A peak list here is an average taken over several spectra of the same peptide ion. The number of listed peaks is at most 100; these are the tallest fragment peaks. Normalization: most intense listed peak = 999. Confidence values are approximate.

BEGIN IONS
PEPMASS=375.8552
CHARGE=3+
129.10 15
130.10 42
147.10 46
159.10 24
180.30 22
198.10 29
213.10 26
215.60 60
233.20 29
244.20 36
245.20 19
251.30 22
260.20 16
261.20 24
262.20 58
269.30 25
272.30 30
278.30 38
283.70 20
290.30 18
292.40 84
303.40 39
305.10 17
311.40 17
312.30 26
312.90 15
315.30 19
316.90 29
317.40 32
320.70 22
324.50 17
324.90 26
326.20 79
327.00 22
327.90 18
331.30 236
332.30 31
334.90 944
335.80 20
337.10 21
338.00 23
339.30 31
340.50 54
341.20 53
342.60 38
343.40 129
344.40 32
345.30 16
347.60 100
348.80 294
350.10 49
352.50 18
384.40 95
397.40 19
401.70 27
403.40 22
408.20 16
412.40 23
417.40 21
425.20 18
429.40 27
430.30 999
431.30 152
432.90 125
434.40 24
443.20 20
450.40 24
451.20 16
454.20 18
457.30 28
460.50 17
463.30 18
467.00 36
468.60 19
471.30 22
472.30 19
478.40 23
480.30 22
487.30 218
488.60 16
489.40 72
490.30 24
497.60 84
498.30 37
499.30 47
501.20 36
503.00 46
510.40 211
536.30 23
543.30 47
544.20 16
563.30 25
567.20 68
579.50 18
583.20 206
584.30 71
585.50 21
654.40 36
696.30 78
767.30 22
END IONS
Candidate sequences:
1. MHQWIAPDK (very high, 99%)
Modifications: none; Chemical formula: C51H76N14O13S; Calculated mass: 1124.5437 Da; Share of listed intensity explained: 37%; From protein: Phosphatase NudJ (nudJ, P0AEI6); Residues: 68-76; Order not shown by the fragments: H2-W4
Matched peaks:
- 147.10: y(1) +K
- 262.20: y(2) +D
- 430.30: y(4) +AP
- 543.30: y(5) +I
- 497.60: y(8)++ +HQW
- 583.20: b(4)
- 292.40: b(4)++
- 696.30: b(5) +I
- 348.80: b(5)++
- 767.30: b(6) +A
- 384.40: b(6)++
- 432.90: b(7)++ +P
- 159.10: imm W
- 431.30: y(4) isotope
- 544.20: y(5) isotope
- 584.30: b(4) isotope

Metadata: Material from Escherichia coli was analysed. Dissociation method: CID. MS2 resolution: low (0.5 m/z tolerance).